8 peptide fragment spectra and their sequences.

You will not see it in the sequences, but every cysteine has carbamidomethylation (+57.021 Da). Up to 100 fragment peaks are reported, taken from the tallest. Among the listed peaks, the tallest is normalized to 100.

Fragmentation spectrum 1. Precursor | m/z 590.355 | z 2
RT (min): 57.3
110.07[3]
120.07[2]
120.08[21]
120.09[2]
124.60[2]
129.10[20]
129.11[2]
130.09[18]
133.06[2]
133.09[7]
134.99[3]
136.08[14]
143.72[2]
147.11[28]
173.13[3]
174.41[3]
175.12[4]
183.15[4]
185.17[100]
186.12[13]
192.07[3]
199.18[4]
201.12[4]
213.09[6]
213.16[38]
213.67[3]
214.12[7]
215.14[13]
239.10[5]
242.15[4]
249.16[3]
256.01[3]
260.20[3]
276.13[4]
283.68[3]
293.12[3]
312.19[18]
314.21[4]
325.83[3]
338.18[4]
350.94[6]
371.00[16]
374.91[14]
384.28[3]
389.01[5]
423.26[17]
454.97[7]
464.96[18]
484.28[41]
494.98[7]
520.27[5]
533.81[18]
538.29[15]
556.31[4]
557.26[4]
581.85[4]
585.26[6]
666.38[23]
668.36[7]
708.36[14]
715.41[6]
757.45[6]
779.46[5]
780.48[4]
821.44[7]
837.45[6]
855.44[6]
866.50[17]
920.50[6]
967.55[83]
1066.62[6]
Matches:
#1 LVTSLKDYIK (confidence 99%)
Chemical formula: C55H94N12O16
Matched peaks: [(185.17, "a2"), (967.55, "y8"), (484.28, "y8++"), (213.16, "b2"), (147.11, "y1"), (666.38, "y5"), (129.10, "y1-H2O"), (533.81, "y9++"), (130.09, "y1-NH3"), (866.50, "y7"), (423.26, "y3"), (538.29, "y4"), (136.08, "imm(Y)"), (1066.62, "y9"), (757.45, "b7"), (920.50, "b8"), (779.46, "y6"), (520.27, "y4-H2O"), (581.85, "prec-NH3++"), (314.21, "b3"), (201.12, "int. VT"), (173.13, "int. VT-CO"), (260.20, "y2")]

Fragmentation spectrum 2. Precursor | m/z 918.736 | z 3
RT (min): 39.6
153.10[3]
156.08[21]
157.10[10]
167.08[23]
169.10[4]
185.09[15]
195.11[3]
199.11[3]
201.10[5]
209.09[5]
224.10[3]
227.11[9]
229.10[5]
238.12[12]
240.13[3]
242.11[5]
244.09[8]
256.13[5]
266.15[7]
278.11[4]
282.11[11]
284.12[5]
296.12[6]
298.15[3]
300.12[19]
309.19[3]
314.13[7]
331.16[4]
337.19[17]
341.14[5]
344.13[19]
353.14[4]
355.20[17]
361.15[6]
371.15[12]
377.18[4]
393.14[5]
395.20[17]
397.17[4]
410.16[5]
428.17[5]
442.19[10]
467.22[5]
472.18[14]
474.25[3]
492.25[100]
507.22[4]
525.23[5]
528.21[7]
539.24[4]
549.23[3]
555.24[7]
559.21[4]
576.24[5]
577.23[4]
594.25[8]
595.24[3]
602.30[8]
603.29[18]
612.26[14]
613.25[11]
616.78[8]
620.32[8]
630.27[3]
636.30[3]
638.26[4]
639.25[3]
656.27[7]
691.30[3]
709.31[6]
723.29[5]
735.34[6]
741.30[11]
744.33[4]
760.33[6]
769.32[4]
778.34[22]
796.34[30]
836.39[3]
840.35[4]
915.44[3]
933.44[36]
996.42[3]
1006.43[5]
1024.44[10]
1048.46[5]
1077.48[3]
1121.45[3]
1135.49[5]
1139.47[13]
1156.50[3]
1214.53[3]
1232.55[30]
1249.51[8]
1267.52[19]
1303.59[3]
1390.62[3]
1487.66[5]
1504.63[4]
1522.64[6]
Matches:
#1 SPGEGPSPSPMDQPSAPSDPTDQPPAAH (confidence 99%)
Chemical formula: C115H172N32O45S
Matched peaks: [(492.25, "y5"), (933.44, "y9"), (796.34, "b9"), (1232.55, "y12"), (167.08, "b2-H2O"), (778.34, "b9-H2O"), (156.08, "y1"), (300.12, "int. PSD"), (1267.52, "b13"), (344.13, "int. PMD"), (603.29, "y6-NH3"), (337.19, "int. PPAA"), (395.20, "y4"), (185.09, "b2"), (472.18, "int. PMDQ"), (612.26, "b7"), (1139.47, "b12"), (238.12, "int. PSA-H2O"), (371.15, "b4"), (282.11, "int. PSD-H2O"), (157.10, "a2"), (1024.44, "b11"), (442.19, "int. PTDQ"), (227.11, "y2"), (244.09, "int. DQ"), (1249.51, "b13-H2O"), (616.78, "y12++"), (594.25, "b7-H2O"), (620.32, "y6"), (656.27, "int. PSPMDQ"), (528.21, "int. PSPMD"), (266.15, "int. PPA"), (314.13, "int. DPT"), (555.24, "int. PSAPSD"), (735.34, "y7"), (709.31, "b8"), (296.12, "int. DPT-H2O"), (1522.64, "b16"), (256.13, "int. PSA"), (201.10, "int. PM-CO"), (1135.49, "y11"), (242.11, "b3"), (341.14, "int. DQP"), (1006.43, "b11-H2O"), (229.10, "int. PM"), (284.12, "int. PGE"), (428.17, "b5"), (525.23, "b6"), (1487.66, "y15"), (467.22, "y9++"), (1048.46, "y10"), (410.16, "b5-H2O"), (507.22, "b6-H2O"), (353.14, "b4-H2O"), (169.10, "int. AP"), (1504.63, "b16-H2O"), (539.24, "int. PTDQP"), (397.17, "int. PSDP"), (691.30, "b8-H2O"), (1214.53, "y12-H2O"), (240.13, "int. PAA"), (836.39, "y8"), (636.30, "int. PTDQPP"), (298.15, "y3"), (915.44, "y9-H2O"), (199.11, "int. PT"), (1121.45, "b12-H2O"), (1390.62, "y14"), (224.10, "b3-H2O"), (1303.59, "y13"), (195.11, "int. PP")]

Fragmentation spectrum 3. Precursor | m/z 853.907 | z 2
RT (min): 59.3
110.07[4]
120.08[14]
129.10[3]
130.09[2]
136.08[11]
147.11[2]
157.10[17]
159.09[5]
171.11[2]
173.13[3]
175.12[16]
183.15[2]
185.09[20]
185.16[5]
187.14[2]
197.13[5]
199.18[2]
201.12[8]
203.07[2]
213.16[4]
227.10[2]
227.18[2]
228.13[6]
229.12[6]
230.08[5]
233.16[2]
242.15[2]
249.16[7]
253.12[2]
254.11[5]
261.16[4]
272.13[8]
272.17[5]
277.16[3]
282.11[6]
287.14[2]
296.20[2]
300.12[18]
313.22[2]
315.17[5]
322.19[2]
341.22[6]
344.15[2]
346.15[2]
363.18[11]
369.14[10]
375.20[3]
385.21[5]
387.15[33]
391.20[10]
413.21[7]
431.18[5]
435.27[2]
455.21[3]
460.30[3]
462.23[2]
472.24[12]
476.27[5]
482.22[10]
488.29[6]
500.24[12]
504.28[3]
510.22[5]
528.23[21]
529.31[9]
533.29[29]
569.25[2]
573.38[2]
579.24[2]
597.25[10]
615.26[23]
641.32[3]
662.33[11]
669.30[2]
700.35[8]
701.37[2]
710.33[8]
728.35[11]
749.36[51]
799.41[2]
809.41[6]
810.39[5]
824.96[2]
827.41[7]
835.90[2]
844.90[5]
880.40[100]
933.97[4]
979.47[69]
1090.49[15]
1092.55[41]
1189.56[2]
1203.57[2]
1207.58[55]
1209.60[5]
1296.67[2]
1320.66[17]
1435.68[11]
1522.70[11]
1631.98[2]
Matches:
#1 SPSDLDLVMSEGLGMR (confidence 99%)
Chemical formula: C70H119N19O26S2
Matched peaks: [(880.40, "y8"), (979.47, "y9"), (1207.58, "y11"), (749.36, "y7"), (1092.55, "y10"), (387.15, "b4"), (533.29, "y5"), (615.26, "b6"), (528.23, "int. PSDLD"), (185.09, "b2"), (300.12, "int. PSD"), (1320.66, "y12"), (157.10, "a2"), (175.12, "y1"), (472.24, "a5"), (500.24, "b5"), (1522.70, "y14"), (662.33, "y6"), (1435.68, "y13"), (363.18, "y3"), (728.35, "b7"), (369.14, "b4-H2O"), (482.22, "b5-H2O"), (597.25, "b6-H2O"), (201.12, "int. DL-CO"), (710.33, "b7-H2O"), (700.35, "a7"), (272.13, "b3"), (827.41, "b8"), (413.21, "int. PSDL"), (228.13, "int. GLG"), (809.41, "b8-H2O"), (229.12, "int. DL"), (282.11, "int. PSD-H2O"), (254.11, "b3-H2O"), (185.16, "int. LV-CO"), (810.39, "y15++"), (431.18, "int. SDLD"), (844.90, "prec-H2O++"), (213.16, "int. LV"), (641.32, "int. PSDLDL"), (346.15, "y3-NH3"), (1189.56, "y11-H2O"), (344.15, "int. DLD"), (203.07, "int. SD"), (171.11, "int. GL")]

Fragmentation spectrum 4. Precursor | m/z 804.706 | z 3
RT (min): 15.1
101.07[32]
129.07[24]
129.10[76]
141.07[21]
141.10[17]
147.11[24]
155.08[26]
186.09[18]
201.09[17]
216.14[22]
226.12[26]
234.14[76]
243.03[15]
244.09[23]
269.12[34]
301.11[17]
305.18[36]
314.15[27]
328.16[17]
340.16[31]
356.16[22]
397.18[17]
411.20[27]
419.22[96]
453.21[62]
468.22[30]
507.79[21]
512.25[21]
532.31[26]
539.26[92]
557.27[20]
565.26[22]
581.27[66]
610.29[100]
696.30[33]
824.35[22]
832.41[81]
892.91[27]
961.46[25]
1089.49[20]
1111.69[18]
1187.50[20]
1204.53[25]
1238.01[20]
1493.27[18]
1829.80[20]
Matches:
#1 AGAGGATAAPPSGNQN(+0.98)GAEGDQINASK (confidence 85%)
Chemical formula: C96H154N32O41
Matched peaks: [(610.29, "b9-H2O"), (419.22, "y4"), (539.26, "b8-H2O"), (832.41, "y8"), (129.10, "y1-H2O"), (234.14, "y2"), (581.27, "int. PPSGNQ"), (453.21, "int. PPSGN"), (305.18, "y3"), (101.07, "a2"), (468.22, "b7-H2O"), (314.15, "b5"), (892.91, "y18++"), (532.31, "y5"), (1204.53, "y12"), (961.46, "y9"), (129.07, "b2"), (147.11, "y1"), (244.09, "int. QN(+0.98)"), (356.16, "int. PSGN"), (216.14, "y2-H2O"), (1187.50, "y12-NH3"), (557.27, "b8"), (186.09, "int. NA"), (201.09, "int. AE"), (301.11, "int. QN(+0.98)G")]

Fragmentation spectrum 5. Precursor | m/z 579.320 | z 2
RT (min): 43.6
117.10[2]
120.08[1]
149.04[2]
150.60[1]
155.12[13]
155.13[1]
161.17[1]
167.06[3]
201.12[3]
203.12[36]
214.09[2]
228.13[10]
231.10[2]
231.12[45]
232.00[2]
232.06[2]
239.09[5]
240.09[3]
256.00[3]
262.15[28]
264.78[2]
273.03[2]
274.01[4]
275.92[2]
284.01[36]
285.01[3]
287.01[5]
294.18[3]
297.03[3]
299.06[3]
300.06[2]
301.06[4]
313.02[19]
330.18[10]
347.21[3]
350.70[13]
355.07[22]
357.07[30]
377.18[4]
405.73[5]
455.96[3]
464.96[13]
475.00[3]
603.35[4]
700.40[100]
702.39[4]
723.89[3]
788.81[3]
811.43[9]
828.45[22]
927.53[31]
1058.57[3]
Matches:
#1 VMVQPLLDSR (confidence 99%)
Chemical formula: C50H88N14O15S
Matched peaks: [(700.40, "y6"), (231.12, "b2"), (203.12, "a2"), (927.53, "y8"), (262.15, "y2"), (828.45, "y7"), (350.70, "y6++"), (330.18, "b3"), (228.13, "int. VQ"), (811.43, "y7-NH3"), (405.73, "y7-H2O++"), (603.35, "y5"), (377.18, "y3"), (1058.57, "y9")]

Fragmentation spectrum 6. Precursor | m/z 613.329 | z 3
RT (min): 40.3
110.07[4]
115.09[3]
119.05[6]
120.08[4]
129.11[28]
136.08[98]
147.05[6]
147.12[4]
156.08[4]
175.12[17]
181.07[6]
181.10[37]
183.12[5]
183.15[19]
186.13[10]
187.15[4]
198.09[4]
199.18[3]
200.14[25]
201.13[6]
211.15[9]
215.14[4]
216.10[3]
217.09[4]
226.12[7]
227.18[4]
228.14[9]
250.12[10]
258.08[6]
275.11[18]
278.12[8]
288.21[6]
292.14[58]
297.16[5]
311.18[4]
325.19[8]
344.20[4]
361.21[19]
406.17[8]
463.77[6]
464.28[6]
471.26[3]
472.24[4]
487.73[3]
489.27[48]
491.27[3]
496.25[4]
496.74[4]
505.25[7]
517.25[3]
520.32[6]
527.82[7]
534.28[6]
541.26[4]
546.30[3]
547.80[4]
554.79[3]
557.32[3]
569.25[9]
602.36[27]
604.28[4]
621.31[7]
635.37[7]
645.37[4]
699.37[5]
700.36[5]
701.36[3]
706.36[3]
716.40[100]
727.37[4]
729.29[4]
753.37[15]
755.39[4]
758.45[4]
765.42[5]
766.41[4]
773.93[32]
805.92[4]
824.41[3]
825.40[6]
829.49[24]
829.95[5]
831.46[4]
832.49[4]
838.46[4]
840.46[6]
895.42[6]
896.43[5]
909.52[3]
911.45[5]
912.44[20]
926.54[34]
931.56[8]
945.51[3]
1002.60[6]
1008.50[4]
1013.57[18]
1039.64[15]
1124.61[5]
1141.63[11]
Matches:
#1 (+42.01)-SVPGGTRQSPINIQWR (confidence 90%)
Chemical formula: C80H128N26O24
Matched peaks: [(181.10, "y2++"), (912.44, "b9"), (1013.57, "y8"), (1141.63, "y9"), (505.25, "b10++"), (464.28, "y7++ 13C"), (463.77, "y7++"), (825.40, "b8"), (895.42, "b9-NH3"), (496.74, "b10-NH3++"), (541.26, "b6"), (496.25, "b10-H2O++")]

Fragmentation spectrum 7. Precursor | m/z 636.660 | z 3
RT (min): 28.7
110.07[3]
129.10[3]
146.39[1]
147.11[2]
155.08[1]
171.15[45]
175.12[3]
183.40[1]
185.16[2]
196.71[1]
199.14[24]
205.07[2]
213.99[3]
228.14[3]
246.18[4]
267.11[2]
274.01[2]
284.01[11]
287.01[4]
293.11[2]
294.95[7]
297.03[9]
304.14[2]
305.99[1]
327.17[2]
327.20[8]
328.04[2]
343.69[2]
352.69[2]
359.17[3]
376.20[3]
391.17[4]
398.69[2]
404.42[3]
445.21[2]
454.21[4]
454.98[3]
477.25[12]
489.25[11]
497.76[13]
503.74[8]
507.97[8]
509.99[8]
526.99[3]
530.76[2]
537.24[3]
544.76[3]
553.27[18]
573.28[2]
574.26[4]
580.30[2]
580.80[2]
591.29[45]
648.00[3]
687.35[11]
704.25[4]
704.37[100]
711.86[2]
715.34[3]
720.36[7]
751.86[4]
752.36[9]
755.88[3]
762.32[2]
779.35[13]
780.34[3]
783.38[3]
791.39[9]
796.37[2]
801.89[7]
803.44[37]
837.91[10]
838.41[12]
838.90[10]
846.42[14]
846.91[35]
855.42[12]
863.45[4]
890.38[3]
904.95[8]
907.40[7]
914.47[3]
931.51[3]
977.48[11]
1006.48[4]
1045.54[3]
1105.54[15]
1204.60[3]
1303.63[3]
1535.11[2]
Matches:
#1 VVQAAHEQNQVLNTNSR (confidence 99%)
Chemical formula: C78H130N28O28
Matched peaks: [(704.37, "y6"), (171.15, "a2"), (591.29, "y5"), (803.44, "y7"), (846.91, "y15-NH3++"), (199.14, "b2"), (553.27, "b10++"), (1105.54, "b10"), (846.42, "b8-NH3"), (855.42, "y15++"), (477.25, "y4"), (687.35, "y6-NH3"), (489.25, "b9++"), (977.48, "b9"), (791.39, "y14++"), (327.20, "b3"), (904.95, "y16++"), (720.36, "y12++"), (574.26, "y5-NH3"), (863.45, "b8"), (914.47, "y8-NH3"), (1045.54, "y9"), (544.76, "b10-NH3++"), (1204.60, "b11"), (175.12, "y1"), (931.51, "y8"), (376.20, "y3"), (110.07, "imm(H)"), (359.17, "y3-NH3"), (228.14, "int. VQ"), (755.88, "y13++"), (352.69, "y6++"), (573.28, "y5-H2O"), (343.69, "y6-H2O++"), (267.11, "int. HE")]

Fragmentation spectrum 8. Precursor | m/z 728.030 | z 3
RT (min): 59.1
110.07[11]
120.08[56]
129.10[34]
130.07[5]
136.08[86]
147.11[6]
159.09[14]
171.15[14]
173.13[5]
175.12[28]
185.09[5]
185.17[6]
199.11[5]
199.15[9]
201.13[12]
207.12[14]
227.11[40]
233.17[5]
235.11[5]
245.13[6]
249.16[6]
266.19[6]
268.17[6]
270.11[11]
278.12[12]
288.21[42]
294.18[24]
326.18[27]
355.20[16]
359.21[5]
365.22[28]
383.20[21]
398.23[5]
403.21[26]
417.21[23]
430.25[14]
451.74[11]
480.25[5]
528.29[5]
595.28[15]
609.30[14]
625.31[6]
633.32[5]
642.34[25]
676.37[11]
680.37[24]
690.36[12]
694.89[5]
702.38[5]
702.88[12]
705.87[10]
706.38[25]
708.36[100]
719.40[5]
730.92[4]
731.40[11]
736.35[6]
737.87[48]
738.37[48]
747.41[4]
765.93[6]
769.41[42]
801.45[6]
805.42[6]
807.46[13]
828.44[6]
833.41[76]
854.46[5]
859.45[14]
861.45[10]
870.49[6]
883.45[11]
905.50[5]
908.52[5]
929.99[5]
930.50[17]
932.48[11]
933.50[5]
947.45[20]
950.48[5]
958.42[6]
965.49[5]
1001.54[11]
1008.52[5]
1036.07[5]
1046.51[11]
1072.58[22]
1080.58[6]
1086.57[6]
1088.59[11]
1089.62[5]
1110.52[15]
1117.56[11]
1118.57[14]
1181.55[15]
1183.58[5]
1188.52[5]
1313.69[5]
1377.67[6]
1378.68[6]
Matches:
#1 PEVPDGLPPVAYNPWM(+15.99)DIR (confidence 99%)
Chemical formula: C100H148N24O29S
Matched peaks: [(708.36, "b7"), (136.08, "imm(Y)"), (833.41, "y6"), (738.37, "y12++ 13C"), (737.87, "y12++"), (288.21, "y2"), (769.41, "y6-CH4SO"), (227.11, "b2"), (175.12, "y1"), (365.22, "int. GLPP"), (326.18, "b3"), (642.34, "int. PPVAYN"), (294.18, "int. PPV"), (680.37, "a7"), (417.21, "y6++"), (1072.58, "b11"), (383.20, "int. PDGL"), (947.45, "y7"), (1110.52, "y8"), (1181.55, "y9"), (595.28, "b6"), (159.09, "imm(W)"), (207.12, "int. AY-CO"), (1118.57, "y9-CH4SO 13C"), (690.36, "b7-H2O"), (278.12, "int. YN"), (270.11, "int. PDG"), (1001.54, "b10"), (1117.56, "y9-CH4SO"), (1046.51, "y8-CH4SO"), (705.87, "y12-CH4SO++"), (1378.68, "y11 13C"), (1377.67, "y11"), (736.35, "y5"), (268.17, "int. GLP"), (805.42, "b8"), (235.11, "int. AY"), (1313.69, "y11-CH4SO"), (199.11, "a2"), (528.29, "int. PPVAY"), (480.25, "int. PDGLP")]

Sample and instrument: Species of origin: Homo sapiens. Peptide fragmentation: HCD.